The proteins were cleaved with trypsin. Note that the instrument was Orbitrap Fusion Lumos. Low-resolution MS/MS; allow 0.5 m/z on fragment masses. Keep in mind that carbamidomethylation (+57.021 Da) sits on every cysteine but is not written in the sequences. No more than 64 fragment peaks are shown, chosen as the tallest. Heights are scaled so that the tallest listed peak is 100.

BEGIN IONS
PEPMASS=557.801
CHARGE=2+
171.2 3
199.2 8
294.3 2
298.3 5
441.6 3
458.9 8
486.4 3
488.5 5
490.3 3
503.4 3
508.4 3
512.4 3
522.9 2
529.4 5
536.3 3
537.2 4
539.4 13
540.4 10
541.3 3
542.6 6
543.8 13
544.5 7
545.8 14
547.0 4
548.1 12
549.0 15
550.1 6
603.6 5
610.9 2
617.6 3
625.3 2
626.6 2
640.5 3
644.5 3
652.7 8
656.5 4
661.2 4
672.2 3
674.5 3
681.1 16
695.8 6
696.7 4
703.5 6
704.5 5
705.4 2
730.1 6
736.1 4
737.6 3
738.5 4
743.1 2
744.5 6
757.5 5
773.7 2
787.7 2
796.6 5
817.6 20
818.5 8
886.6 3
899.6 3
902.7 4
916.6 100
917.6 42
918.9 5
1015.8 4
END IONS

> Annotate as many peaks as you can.
b2 (199.2) | y2 (294.3) | b3 (298.3) | y4-NH3 (539.4) | prec-H2O++ (549.0) | b6-H2O (656.5) | b6 (674.5) | y5 (703.5) | y6 (817.6) | y6 13C (818.5) | y7-NH3 (899.6) | y7 (916.6) | y7 13C (917.6) | y8 (1015.8)

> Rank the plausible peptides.
1) VVVNFDFFK	99%

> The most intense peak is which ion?
m/z 916.6 represents y7, namely the last 7 residues (VNFDFFK), charge 1+.

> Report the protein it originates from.
Plastid lipid-associated protein/fibrillin conserved domain-containing protein (SELMODRAFT_116147, D8SGD3), residues 133 to 141; number of other genes with the same peptide: 1.

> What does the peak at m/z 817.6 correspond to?
The peak at m/z 817.6 comes from y6, that is, the last 6 residues (NFDFFK), charge 1+.